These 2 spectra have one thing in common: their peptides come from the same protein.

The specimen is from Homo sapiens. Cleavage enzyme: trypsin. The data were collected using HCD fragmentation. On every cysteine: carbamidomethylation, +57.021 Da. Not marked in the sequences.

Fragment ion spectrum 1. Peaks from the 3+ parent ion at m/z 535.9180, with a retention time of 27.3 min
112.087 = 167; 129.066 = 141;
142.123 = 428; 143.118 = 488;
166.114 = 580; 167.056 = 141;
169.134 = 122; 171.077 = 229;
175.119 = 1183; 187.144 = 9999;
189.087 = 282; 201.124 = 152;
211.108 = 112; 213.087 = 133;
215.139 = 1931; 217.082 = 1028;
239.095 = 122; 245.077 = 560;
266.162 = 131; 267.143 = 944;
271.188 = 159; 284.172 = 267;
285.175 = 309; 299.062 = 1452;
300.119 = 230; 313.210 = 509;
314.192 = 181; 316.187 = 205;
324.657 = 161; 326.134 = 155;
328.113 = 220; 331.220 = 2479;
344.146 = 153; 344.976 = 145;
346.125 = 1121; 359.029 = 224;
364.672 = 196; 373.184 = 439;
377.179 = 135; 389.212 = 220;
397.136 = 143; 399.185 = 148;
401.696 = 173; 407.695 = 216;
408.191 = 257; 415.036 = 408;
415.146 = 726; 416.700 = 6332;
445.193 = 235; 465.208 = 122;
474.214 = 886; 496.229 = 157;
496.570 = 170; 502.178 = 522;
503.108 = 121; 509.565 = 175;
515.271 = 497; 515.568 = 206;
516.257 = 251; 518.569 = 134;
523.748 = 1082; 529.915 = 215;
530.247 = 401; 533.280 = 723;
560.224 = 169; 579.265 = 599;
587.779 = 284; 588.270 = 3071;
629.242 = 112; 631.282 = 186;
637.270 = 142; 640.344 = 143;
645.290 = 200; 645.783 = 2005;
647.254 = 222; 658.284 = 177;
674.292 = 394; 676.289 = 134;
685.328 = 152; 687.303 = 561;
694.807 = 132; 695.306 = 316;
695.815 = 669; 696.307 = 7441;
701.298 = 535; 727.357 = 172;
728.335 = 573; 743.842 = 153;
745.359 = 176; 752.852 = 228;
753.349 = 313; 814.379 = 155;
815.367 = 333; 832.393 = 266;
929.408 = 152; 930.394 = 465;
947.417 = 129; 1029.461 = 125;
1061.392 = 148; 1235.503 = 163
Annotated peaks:
| m/z | ion |
|---|---|
| 112.087 | Imm-R-NH3 |
| 166.114 | y2++ |
| 175.119 | y1 |
| 187.144 | a2 |
| 189.087 | internal TD-CO |
| 213.087 | internal PD |
| 215.139 | b2 |
| 217.082 | internal TD |
| 245.077 | internal DE |
| 267.143 | y4++ |
| 300.119 | internal N(deam)SP |
| 313.210 | y2-H2O |
| 314.192 | y2-NH3 |
| 316.187 | b3 |
| 324.657 | y5++ |
| 326.134 | internal DEV-H2O |
| 328.113 | internal TDE-H2O |
| 331.220 | y2 |
| 344.146 | internal DEV |
| 346.125 | internal TDE |
| 364.672 | y6-NH3++ |
| 373.184 | y6++ |
| 399.185 | internal VN(deam)SP |
| 407.695 | y7-H2O++ |
| 408.191 | y7-NH3++ |
| 415.146 | internal N(deam)SPD |
| 416.700 | y7++ |
| 445.193 | internal TDEV |
| 465.208 | y8-H2O++ |
| 474.214 | y8++ |
| 515.271 | y4-H2O |
| 516.257 | y4-NH3 |
| 523.748 | y9++ |
| 529.915 | precursor-H2O+++ |
| 530.247 | precursor-NH3+++ |
| 533.280 | y4 |
| 579.265 | y10-H2O++ |
| 588.270 | y10++ |
| 631.282 | y5-NH3 |
| 637.270 | y11-NH3++ |
| 645.783 | y11++ |
| 687.303 | y12-H2O++ |
| 696.307 | y12++ |
| 727.357 | y6-H2O |
| 728.335 | y6-NH3 |
| 743.842 | y13-H2O++ |
| 745.359 | y6 |
| 752.852 | y13++ |
| 753.349 | y13++ isotope |
| 814.379 | y7-H2O |
| 815.367 | y7-NH3 |
| 832.393 | y7 |
| 929.408 | y8-H2O |
| 930.394 | y8-NH3 |
| 947.417 | y8 |
| 1029.461 | y9-NH3 |
Top candidate: TLTDEVN(deam)SPDSDRR (near certain, 99%)

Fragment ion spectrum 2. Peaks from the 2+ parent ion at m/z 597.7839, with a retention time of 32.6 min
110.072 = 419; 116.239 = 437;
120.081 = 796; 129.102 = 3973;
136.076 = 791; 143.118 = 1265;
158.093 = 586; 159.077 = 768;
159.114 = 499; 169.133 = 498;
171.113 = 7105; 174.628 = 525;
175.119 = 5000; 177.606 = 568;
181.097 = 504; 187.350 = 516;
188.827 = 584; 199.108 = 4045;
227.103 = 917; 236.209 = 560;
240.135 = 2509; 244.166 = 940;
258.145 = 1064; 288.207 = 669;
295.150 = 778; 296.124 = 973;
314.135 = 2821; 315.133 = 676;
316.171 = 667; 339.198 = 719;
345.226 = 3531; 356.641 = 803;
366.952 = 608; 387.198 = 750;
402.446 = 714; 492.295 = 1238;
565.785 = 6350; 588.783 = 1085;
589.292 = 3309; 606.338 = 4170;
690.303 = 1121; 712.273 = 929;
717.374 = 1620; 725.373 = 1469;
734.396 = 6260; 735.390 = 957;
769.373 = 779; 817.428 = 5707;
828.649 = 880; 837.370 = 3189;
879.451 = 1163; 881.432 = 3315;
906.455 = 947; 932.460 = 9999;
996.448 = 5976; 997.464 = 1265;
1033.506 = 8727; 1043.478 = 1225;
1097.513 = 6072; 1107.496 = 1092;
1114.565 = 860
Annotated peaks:
| m/z | ion |
|---|---|
| 120.081 | Imm-F |
| 158.093 | y1-NH3 |
| 171.113 | a2 |
| 175.119 | y1 |
| 181.097 | b2-H2O |
| 199.108 | b2 |
| 288.207 | y2 |
| 296.124 | b3-H2O |
| 314.135 | b3 |
| 345.226 | y3 |
| 492.295 | y4 |
| 565.785 | precursor-CH4SO++ |
| 588.783 | precursor-H2O++ |
| 606.338 | y5 |
| 717.374 | y6-NH3 |
| 734.396 | y6 |
| 817.428 | y7-CH4SO |
| 881.432 | y7 |
| 932.460 | y8-CH4SO |
| 1033.506 | y9-CH4SO |
| 1097.513 | y9 |
Top candidate: PTDM(ox)QNFGLR (near certain, 99%)

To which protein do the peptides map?
SWI/SNF complex subunit SMARCC2 (SMARCC2, Q8TAQ2).

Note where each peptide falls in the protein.
TLTDEVNSPDSDRR (276-289), PTDMQNFGLR (569-578).

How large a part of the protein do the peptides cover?
24 of its 1214 residues (2%).